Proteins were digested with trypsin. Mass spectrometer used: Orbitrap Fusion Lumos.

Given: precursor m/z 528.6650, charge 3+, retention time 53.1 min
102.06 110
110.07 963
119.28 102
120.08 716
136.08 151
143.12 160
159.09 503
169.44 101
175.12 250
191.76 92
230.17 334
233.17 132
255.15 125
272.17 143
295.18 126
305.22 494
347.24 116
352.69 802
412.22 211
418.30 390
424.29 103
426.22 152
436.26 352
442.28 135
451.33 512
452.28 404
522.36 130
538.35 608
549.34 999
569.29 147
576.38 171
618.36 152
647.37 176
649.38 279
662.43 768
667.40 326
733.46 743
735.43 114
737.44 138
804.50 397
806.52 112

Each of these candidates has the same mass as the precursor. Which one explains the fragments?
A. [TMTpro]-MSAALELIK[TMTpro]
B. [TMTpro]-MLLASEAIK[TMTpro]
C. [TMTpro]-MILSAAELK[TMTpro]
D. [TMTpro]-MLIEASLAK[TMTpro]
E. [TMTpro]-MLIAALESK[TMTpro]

Choice E ([TMTpro]-MLIAALESK[TMTpro]). Matched b and y ions stand at 3 for A, 5 for B, 4 for C, 5 for D and 8 for E.

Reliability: 0.99
Fragment matches: {"Imm-E": 102.06, "whole tag": 305.22, "b1": 436.26, "y1": 451.33, "y2": 538.35, "b2": 549.34, "y3-H2O": 649.38, "b3": 662.43, "y3": 667.40, "b4": 733.46, "b5": 804.50}